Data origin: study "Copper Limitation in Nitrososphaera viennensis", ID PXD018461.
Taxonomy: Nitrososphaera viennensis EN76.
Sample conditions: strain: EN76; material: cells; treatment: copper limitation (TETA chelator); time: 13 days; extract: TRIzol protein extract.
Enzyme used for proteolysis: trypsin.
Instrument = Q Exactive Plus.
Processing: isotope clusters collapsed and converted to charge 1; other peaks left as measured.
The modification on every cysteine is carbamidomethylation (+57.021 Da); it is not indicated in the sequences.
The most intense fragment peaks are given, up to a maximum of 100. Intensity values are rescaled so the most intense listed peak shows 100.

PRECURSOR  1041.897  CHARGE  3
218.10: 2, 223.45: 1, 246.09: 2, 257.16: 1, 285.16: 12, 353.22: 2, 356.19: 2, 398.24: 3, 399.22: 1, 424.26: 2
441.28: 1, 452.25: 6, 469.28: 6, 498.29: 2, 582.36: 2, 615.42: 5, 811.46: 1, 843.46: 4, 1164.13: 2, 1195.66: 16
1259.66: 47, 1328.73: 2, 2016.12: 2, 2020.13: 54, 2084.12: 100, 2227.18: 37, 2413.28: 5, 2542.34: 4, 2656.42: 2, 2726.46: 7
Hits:
#1 GNILALESVPDGTLVCNIEKNVGDGGKLIK: 0.60
Precursor neutral mass: 3122.669 Da
What each peak is:
mz,ion
257.16,a3
285.16,b3
398.24,b4
441.28,a5
452.25,b5-NH3
469.28,b5
582.36,b6
615.42,y6
2227.18,y21
2413.28,y23
2542.34,y24
2726.46,y26